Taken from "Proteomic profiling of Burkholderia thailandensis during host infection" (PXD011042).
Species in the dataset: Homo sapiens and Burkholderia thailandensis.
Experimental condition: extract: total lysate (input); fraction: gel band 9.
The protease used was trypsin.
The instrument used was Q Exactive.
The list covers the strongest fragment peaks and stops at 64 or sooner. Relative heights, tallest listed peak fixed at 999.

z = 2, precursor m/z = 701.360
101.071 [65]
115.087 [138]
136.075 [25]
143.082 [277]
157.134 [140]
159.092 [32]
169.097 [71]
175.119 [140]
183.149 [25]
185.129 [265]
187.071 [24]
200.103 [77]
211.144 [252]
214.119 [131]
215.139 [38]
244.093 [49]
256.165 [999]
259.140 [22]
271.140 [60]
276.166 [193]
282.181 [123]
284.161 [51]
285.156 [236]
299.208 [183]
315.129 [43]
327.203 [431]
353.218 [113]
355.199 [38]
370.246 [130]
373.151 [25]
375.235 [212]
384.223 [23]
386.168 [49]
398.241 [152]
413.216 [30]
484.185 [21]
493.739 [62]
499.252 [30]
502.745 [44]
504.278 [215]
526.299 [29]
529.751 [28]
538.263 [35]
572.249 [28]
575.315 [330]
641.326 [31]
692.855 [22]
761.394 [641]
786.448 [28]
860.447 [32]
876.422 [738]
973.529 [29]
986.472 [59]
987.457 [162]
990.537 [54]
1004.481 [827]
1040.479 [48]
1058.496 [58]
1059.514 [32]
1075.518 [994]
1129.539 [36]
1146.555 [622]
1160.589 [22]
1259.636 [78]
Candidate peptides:
1. AALAAQDWAEVTR [99%]
Modifications: none; Formula: C61H96N18O20; Theoretical neutral mass: 1400.7048 Da; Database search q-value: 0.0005; Source protein: 2-dehydro-3-deoxy-phosphogluconate aldolase (eda, A0AAW9CT32); Residues: 186-198; Observed mass: 1400.705 Da; Stretches of unproven order: none
Fragment matches:
m/z 175.119: y_1
m/z 276.166: y_2
m/z 375.235: y_3
m/z 504.278: y_4
m/z 575.315: y_5
m/z 761.394: y_6
m/z 876.422: y_7
m/z 1004.481: y_8
m/z 502.745: y_8^2
m/z 1075.518: y_9
m/z 538.263: y_9^2
m/z 1146.555: y_10
m/z 1259.636: y_11
m/z 143.082: b_2
m/z 256.165: b_3
m/z 327.203: b_4
m/z 398.241: b_5
m/z 526.299: b_6
m/z 641.326: b_7
m/z 259.140: y_2-NH3
m/z 986.472: y_8-H2O
m/z 987.457: y_8-NH3
m/z 493.739: y_8-H2O^2
m/z 1058.496: y_9-NH3
m/z 529.751: y_9-NH3^2
m/z 1129.539: y_10-NH3
m/z 115.087: a_2
m/z 299.208: a_4
m/z 370.246: a_5
m/z 157.134: int AL-CO
m/z 185.129: int AL
m/z 200.103: int AQ
m/z 244.093: int QD
m/z 271.140: int AAQ
m/z 315.129: int AQD
m/z 373.151: int DWA
m/z 384.223: int LAAQ
m/z 386.168: int AAQD
m/z 101.071: Q immonium
m/z 159.092: W immonium